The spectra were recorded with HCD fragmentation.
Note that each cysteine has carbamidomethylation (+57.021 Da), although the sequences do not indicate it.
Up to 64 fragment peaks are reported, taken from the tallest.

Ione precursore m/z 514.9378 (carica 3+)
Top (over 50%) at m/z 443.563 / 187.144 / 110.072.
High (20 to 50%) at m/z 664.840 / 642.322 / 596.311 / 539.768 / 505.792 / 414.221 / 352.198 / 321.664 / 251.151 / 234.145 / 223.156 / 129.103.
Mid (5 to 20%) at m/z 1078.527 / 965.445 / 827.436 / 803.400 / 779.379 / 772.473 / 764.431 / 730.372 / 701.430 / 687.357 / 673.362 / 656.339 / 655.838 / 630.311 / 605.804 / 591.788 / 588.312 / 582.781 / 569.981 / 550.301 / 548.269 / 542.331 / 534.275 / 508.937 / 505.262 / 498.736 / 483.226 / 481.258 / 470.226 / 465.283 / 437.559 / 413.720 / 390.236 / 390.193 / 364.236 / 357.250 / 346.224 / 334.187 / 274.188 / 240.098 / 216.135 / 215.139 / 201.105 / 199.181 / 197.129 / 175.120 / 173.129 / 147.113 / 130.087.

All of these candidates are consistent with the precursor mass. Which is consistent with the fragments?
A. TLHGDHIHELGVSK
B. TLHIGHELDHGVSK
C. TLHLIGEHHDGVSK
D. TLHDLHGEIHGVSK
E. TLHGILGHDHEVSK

Candidate C, TLHLIGEHHDGVSK. Matching b and y ions: 8 for A, 13 for B, 19 for C, 9 for D and 7 for E.

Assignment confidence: high, 99%
Assigned peaks: {"110.072": "H immonium", "129.103": "y1-H2O", "130.087": "y1-NH3", "147.113": "y1", "187.144": "a2", "197.129": "b2-H2O", "215.139": "b2", "216.135": "y2-H2O", "223.156": "internal LH-CO", "234.145": "y2", "251.151": "internal LH", "321.664": "y6²⁺", "334.187": "b3-H2O", "352.198": "b3", "364.236": "internal LHL", "390.193": "y7²⁺", "390.236": "y4", "443.563": "y12³⁺", "465.283": "b4", "481.258": "y13³⁺", "483.226": "y9²⁺", "505.262": "y5", "508.937": "precursor-H2O³⁺", "539.768": "y10²⁺", "596.311": "y11²⁺", "605.804": "b11²⁺", "642.322": "y6", "655.838": "y12-H2O²⁺", "656.339": "y12-H2O²⁺ iso1", "664.840": "y12²⁺", "764.431": "b7", "779.379": "y7", "965.445": "y9", "1078.527": "y10"}